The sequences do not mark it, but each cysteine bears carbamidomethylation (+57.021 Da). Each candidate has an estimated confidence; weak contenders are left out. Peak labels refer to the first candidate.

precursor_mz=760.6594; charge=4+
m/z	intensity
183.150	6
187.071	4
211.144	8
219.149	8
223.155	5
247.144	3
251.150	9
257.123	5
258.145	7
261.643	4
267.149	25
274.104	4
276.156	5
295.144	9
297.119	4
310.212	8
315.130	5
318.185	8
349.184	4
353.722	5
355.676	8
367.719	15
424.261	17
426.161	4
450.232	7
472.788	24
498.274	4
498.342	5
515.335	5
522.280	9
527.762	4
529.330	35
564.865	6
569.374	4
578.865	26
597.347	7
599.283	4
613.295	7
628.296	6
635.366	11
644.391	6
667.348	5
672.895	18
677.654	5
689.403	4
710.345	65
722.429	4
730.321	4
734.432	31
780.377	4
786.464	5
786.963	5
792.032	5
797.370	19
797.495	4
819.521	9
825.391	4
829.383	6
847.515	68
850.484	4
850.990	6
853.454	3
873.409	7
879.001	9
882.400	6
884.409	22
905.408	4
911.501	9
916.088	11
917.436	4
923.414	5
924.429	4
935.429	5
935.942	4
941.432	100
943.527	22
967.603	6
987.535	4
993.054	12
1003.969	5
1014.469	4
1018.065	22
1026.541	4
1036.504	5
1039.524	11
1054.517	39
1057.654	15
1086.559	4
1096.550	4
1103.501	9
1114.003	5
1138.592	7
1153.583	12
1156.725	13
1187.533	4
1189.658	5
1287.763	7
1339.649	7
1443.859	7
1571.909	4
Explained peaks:
y(3) +SSR	349.184
y(4) +T	450.232
y(5) +Y	613.295
y(6) +P	710.345
y(6)^2	355.676
y(8) +SS	884.409
y(9) +G	941.432
y(10) +L	1054.517
y(10)^2	527.762
y(11) +V	1153.583
y(13) +GE	1339.649
y(21)^2	1096.550
b(4)	522.280
b(4)^2	261.643
b(5) +L	635.366
b(5)^2	318.185
b(6) +V	734.432
b(6)^2	367.719
b(7) +L	847.515
b(7)^2	424.261
b(8)^2 +P	472.788
b(9) +L	1057.654
b(9)^2	529.330
b(10) +V	1156.725
b(10)^2	578.865
b(11) +M	1287.763
b(11)^2	644.391
b(12)^2 +G	672.895
b(13) +V	1443.859
b(13)^2	722.429
b(14) +Q	1571.909
b(14)^2	786.464
b(15)^2 +Q	850.484
b(16)^2 +G	879.001
b(17)^2 +E	943.527
b(18)^2 +V	993.054
y(9)-H2O	923.414
y(10)-H2O	1036.504
y(20)-NH3^2	1039.524
a(7)	819.521
internal LP-CO	183.150
internal GE	187.071
internal LP	211.144
internal LH-CO	223.155
internal LH	251.150
internal QQ	257.123
internal LGS	258.145
internal QGE-H2O	297.119
internal VLP	310.212
internal QGE	315.130
internal PLVMG	498.274
internal PLVMGV	597.347
b(14)^2 13C	786.963
b(15)^2 13C	850.990
Proposed peptide: RLHDLVLPLVMGVQQGEVLGSSPYTSSR picked at isotope +1, probability 90%
Molecular formula: C133H220N38O41S; Theoretical neutral mass: 3037.6019 Da; Share of listed intensity explained: 72%; Species: Homo sapiens

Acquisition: This one is from Homo sapiens. The sample: run type: fraction series; material: cell lysate tryptic digest; method: 2D SCX-RP UHPLC-MS/MS, short gradients; fraction: SCX 500 mM salt step. Proteins were subjected to digestion with trypsin. Fragmentation was done with HCD.